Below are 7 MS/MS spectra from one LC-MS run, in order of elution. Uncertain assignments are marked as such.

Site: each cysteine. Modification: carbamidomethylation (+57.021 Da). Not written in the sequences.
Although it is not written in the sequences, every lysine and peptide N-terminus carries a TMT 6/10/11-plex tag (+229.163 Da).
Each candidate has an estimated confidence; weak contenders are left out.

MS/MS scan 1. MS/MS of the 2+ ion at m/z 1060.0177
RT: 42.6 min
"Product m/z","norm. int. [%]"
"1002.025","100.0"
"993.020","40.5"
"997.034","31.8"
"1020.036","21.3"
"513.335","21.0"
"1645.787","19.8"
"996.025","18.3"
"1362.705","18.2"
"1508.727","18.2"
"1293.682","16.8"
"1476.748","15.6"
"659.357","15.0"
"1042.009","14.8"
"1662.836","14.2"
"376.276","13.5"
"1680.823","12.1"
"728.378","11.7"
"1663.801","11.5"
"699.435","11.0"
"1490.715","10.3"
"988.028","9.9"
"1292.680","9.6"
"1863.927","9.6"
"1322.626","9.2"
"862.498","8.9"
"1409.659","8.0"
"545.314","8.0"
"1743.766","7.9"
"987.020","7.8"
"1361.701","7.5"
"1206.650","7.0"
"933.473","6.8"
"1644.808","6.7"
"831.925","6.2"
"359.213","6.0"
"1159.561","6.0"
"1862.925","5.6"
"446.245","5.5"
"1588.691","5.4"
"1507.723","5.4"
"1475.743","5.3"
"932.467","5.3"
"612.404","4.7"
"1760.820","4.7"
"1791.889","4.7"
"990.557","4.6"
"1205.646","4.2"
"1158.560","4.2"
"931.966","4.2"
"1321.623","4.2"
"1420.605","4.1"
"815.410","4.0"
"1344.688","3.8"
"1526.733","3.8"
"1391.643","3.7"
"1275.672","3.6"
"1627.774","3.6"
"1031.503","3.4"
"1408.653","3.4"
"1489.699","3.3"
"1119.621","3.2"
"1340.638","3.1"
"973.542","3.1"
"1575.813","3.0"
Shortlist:
- ESVNS(+79.97)SSQQYSVHK selected as M+1: probable, 90%
- ESVNSS(+79.97)SQQYSVHK selected as M+1: outside chance, 10%
Localization is not certain.
Organism: Plasmodium falciparum
Order not shown by the fragments: S7-Q8
What each peak is, assuming the first: {"513.335": "y2", "1362.705": "y10-H3PO4 isotope", "1508.727": "b12-H3PO4 isotope", "1293.682": "y9 isotope", "1476.748": "y11-H3PO4 isotope", "659.357": "b4", "376.276": "y1", "728.378": "b5-H3PO4", "699.435": "y4", "1292.680": "y9", "1322.626": "b10-H3PO4 isotope", "862.498": "y5", "1409.659": "b11-H3PO4 isotope", "545.314": "b3", "1361.701": "y10-H3PO4", "1206.650": "y8 isotope", "359.213": "b1", "1159.561": "b9-H3PO4 isotope", "446.245": "b2", "1507.723": "b12-H3PO4", "1475.743": "y11-H3PO4", "612.404": "y3", "990.557": "y6", "1205.646": "y8", "1158.560": "b9-H3PO4", "1321.623": "b10-H3PO4", "815.410": "b6-H3PO4", "1408.653": "b11-H3PO4"}

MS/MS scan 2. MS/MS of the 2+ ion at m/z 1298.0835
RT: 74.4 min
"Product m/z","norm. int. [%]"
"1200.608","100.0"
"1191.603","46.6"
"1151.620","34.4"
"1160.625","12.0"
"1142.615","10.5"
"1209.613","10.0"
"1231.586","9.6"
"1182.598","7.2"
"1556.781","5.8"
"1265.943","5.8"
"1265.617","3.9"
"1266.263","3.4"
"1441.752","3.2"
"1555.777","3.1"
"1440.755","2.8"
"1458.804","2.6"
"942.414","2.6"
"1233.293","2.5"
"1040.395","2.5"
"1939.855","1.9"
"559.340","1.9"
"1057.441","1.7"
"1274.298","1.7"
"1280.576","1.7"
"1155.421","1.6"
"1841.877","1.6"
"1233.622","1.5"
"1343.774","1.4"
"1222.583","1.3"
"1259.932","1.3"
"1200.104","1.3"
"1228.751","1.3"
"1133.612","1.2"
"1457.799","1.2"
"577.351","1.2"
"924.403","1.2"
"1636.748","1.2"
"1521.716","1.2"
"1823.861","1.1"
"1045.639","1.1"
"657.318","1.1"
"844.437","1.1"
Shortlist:
- NISSGKS(+79.97)IDDS(+79.97)TDNS(+79.97)K: uncertain, 40%
- NISSGKS(+79.97)IDDST(+79.97)DNS(+79.97)K: outside chance, 25%
- NISSGKS(+79.97)IDDS(+79.97)T(+79.97)DNSK: outside chance, 5%
- something else: outside chance, 30%
Localization is not certain.
What each peak is, assuming the first: {"1556.781": "b10 isotope", "1441.752": "b9 isotope", "1555.777": "b10", "1440.755": "b9", "942.414": "y6-H3PO4", "1040.395": "y6", "559.340": "y3-H3PO4", "1057.441": "y7-H3PO4", "1155.421": "y7", "1457.799": "b10-H3PO4", "1045.639": "b6", "657.318": "y3"}

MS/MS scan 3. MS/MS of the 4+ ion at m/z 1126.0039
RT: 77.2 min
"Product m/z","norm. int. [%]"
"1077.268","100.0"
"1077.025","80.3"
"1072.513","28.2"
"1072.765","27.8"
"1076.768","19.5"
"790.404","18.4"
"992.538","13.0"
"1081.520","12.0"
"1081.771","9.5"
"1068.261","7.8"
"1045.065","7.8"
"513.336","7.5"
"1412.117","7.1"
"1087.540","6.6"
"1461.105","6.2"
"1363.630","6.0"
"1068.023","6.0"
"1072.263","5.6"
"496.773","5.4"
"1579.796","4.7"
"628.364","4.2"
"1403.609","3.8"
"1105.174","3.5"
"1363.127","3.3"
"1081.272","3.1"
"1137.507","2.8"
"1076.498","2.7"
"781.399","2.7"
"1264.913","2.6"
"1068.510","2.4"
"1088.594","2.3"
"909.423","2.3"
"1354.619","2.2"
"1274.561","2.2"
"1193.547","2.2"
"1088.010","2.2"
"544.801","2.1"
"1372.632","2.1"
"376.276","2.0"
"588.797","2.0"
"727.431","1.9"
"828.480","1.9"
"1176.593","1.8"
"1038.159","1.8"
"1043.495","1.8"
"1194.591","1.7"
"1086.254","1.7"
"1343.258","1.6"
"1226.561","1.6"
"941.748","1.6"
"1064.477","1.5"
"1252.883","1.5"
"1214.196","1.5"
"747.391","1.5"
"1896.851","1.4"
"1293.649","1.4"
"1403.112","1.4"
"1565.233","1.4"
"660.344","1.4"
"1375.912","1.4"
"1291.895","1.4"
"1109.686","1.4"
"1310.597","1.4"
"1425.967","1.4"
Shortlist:
- RTNIYDS(+79.97)DEES(+79.97)ESSEETSKDPYSSGPYTVDHK selected as M+1: outside chance, 20%
- RTNIYDS(+79.97)DEESESS(+79.97)EETSKDPYSSGPYTVDHK selected as M+1: outside chance, 20%
- RTNIYDS(+79.97)DEESES(+79.97)SEETSKDPYSSGPYTVDHK selected as M+1: outside chance, 15%
- RTNIYDS(+79.97)DEESESSEETS(+79.97)KDPYSSGPYTVDHK selected as M+1: outside chance, 15%
- something else: outside chance, 30%
Localization is not certain.
What each peak is, assuming the first: {"790.404": "y12²⁺", "992.538": "b6", "513.336": "y2", "1412.117": "b20-H3PO4²⁺", "1461.105": "b20²⁺", "496.773": "b6²⁺", "1579.796": "y12", "628.364": "y3", "1403.609": "b9", "781.399": "y12-H2O²⁺", "1088.594": "y7", "1274.561": "b8", "544.801": "y7²⁺", "376.276": "y1", "588.797": "b8-H3PO4²⁺", "727.431": "y4", "828.480": "y5", "1176.593": "b8-H3PO4", "747.391": "y16³⁺", "660.344": "y10²⁺"}

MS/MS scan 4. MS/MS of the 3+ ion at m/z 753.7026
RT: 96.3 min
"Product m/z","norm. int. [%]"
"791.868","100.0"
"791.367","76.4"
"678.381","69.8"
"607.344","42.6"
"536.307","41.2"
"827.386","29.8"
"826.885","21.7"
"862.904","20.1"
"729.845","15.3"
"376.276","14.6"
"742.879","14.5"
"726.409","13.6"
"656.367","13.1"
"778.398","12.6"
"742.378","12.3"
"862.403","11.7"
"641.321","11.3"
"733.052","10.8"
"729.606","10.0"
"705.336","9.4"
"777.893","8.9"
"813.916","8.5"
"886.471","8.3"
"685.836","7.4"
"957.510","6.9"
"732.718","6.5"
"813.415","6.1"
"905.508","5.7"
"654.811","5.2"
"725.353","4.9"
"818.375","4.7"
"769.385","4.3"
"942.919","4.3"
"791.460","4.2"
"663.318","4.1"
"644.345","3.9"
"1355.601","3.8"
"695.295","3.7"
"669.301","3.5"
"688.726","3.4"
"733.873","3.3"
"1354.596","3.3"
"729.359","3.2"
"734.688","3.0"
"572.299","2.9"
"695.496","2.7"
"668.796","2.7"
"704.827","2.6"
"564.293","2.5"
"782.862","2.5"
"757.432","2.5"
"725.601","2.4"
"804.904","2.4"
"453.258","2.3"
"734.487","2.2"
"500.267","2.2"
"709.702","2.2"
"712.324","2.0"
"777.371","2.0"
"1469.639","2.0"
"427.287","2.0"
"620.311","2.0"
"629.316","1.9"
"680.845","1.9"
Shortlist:
- GELDIEAS(+79.97)TENIAACK: favoured, 80%
- GELDIEAST(+79.97)ENIAACK: outside chance, 20%
Localization is not certain.
Organism: Plasmodium falciparum
What each peak is, assuming the first: {"678.381": "y4", "607.344": "y3", "536.307": "y2", "376.276": "y1", "886.471": "b6", "957.510": "b7", "905.508": "y6", "791.460": "y5", "644.345": "b4", "1355.601": "b10 isotope", "1354.596": "b10", "757.432": "b5", "453.258": "y6²⁺"}

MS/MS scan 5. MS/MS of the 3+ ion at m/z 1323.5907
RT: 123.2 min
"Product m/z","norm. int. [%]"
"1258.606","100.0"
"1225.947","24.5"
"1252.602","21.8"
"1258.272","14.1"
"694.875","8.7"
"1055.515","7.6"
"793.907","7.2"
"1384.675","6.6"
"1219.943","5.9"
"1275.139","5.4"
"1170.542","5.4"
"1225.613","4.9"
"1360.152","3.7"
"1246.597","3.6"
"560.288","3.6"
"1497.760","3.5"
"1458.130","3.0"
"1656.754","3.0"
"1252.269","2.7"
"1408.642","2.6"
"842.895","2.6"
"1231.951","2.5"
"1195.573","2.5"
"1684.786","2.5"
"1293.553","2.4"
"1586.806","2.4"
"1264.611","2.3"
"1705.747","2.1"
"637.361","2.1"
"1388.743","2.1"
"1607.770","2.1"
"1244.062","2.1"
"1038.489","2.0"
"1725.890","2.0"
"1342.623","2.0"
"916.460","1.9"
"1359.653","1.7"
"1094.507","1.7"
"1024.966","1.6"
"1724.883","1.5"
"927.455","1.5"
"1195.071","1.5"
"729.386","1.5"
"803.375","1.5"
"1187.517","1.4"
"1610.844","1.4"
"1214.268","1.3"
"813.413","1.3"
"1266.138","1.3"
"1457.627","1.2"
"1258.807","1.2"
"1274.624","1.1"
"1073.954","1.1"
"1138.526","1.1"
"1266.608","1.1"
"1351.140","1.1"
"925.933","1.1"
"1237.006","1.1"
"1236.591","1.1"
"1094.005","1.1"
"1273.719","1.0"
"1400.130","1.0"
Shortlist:
- QSDNEIKDS(+79.97)EPS(+79.97)S(+79.97)ENLLTLDQNNYCK: secure, 99%
Precursor error: +1.4 ppm
Organism: Plasmodium falciparum
Order not shown by the fragments: Q1-D3, N4-E5, S9-E10, P11-E14, T18-L19, N23-K26
What each peak is: {"694.875": "b8²⁺", "1055.515": "y6", "793.907": "b10-H3PO4²⁺", "1384.675": "y9", "1170.542": "y7", "560.288": "b3", "1497.760": "y10", "1458.130": "b20²⁺ isotope", "1408.642": "b20-H3PO4²⁺", "842.895": "b10²⁺", "1684.786": "b10", "1586.806": "b10-H3PO4", "637.361": "b7²⁺", "1388.743": "b8", "1244.062": "b17-H3PO4²⁺", "1038.489": "y6-NH3", "1725.890": "y12 isotope", "916.460": "b6", "1094.507": "y16-H3PO4²⁺ isotope", "1724.883": "y12", "927.455": "y5", "729.386": "b9-H3PO4²⁺", "803.375": "b5", "1187.517": "b16-H3PO4²⁺", "1610.844": "y11", "813.413": "y4", "1457.627": "b20²⁺", "1073.954": "b14-H3PO4²⁺", "1266.608": "y8-NH3", "925.933": "b12-H3PO4²⁺", "1094.005": "y16-H3PO4²⁺", "1273.719": "b7"}

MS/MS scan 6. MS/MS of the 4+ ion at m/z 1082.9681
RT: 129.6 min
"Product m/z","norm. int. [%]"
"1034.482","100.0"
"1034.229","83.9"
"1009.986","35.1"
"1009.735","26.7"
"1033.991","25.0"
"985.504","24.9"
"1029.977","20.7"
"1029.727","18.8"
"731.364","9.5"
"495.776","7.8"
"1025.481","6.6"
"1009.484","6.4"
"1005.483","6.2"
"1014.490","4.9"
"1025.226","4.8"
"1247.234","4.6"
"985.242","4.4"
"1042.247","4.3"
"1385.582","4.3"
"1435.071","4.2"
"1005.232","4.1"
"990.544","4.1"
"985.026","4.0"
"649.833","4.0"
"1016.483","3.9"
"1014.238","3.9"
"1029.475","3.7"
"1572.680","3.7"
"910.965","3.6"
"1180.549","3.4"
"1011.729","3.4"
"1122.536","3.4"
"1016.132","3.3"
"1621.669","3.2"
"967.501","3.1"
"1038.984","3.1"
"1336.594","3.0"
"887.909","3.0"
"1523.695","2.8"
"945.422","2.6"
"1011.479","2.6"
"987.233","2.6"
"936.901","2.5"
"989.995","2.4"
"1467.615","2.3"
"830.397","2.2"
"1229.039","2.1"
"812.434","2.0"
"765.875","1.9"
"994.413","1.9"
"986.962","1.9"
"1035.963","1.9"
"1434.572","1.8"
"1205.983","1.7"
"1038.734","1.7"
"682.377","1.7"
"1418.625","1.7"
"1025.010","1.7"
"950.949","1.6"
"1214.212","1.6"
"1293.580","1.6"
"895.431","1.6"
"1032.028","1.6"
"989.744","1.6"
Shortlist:
- SSKCS(+79.97)PLYS(+79.97)EDDT(+79.97)EIES(+79.97)NEEEEYALIRK: uncertain, 55%
- S(+79.97)SKCSPLYS(+79.97)EDDT(+79.97)EIES(+79.97)NEEEEYALIRK: outside chance, 15%
- SS(+79.97)KCSPLYS(+79.97)EDDT(+79.97)EIES(+79.97)NEEEEYALIRK: outside chance, 10%
- something else: outside chance, 20%
Localization is not certain.
Organism: Plasmodium falciparum
What each peak is, assuming the first: {"731.364": "b8²⁺", "495.776": "b5-H3PO4²⁺", "1385.582": "y20-H3PO4²⁺", "1435.071": "y20²⁺ isotope", "990.544": "b5-H3PO4", "649.833": "b7²⁺", "910.965": "y13-H3PO4²⁺", "1122.536": "y16-H3PO4²⁺", "967.501": "y14-H3PO4²⁺", "887.909": "b11-H3PO4²⁺", "945.422": "b12-H3PO4²⁺", "936.901": "b11²⁺", "830.397": "b10-H3PO4²⁺", "1229.039": "y17²⁺", "765.875": "b9-H3PO4²⁺", "994.413": "b12²⁺", "1434.572": "y20²⁺", "1205.983": "b15²⁺", "682.377": "b8-H3PO4²⁺", "950.949": "y13-H2O²⁺", "895.431": "y12²⁺", "1032.028": "y15-H3PO4²⁺"}

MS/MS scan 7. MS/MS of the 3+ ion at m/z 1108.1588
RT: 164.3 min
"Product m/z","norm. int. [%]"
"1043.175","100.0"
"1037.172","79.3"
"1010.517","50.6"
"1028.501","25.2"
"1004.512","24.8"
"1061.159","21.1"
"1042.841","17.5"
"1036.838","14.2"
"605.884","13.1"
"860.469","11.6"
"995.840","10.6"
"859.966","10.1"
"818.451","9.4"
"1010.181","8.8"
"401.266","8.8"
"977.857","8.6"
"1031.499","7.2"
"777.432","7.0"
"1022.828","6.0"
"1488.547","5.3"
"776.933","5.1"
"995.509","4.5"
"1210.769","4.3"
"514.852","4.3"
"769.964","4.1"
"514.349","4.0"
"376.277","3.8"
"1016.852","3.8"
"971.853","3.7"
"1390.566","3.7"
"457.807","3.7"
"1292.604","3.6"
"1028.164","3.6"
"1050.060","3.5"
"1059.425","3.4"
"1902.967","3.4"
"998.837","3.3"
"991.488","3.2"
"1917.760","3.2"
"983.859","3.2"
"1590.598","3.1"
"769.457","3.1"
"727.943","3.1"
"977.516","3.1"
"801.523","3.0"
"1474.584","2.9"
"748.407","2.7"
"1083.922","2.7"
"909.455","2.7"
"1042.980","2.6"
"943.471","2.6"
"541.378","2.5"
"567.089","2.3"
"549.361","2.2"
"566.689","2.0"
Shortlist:
- VKDILS(+79.97)NPFT(+79.97)TS(+79.97)S(+79.97)YNEENEK: uncertain, 55%
- VKDILS(+79.97)NPFT(+79.97)TSS(+79.97)Y(+79.97)NEENEK: outside chance, 10%
- VKDILS(+79.97)NPFTT(+79.97)S(+79.97)S(+79.97)YNEENEK: outside chance, 10%
- VKDILS(+79.97)NPFT(+79.97)TS(+79.97)SY(+79.97)NEENEK: outside chance, 5%
- something else: outside chance, 20%
Localization is not certain.
What each peak is, assuming the first: {"605.884": "b7-H3PO4²⁺", "818.451": "b10-H3PO4²⁺", "401.266": "b3²⁺", "777.432": "b9²⁺ isotope", "1488.547": "y9", "776.933": "b9²⁺", "514.852": "b5²⁺ isotope", "514.349": "b5²⁺", "376.277": "y1", "1390.566": "y9-H3PO4", "457.807": "b4²⁺", "991.488": "y6", "727.943": "b9-H3PO4²⁺", "801.523": "b3", "748.407": "y4", "909.455": "b11-NH3²⁺"}

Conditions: Taxon: Plasmodium falciparum 3D7. Experimental condition: strain: 3D7 DiCre PP7-HA:loxP; material: schizonts (saponin-lysed parasite pellet); medium: RPMI 1640 with Albumax II in human erythrocytes; extract: SMOAC phosphopeptide enrichment, basic reversed-phase fractionation; tmt channels: vehicle (DMSO) vs rapamycin-induced PP7 disruption, 5 each; fraction: fraction 4. The digesting enzyme was trypsin. Note that the data were acquired on Orbitrap Eclipse with CID fragmentation.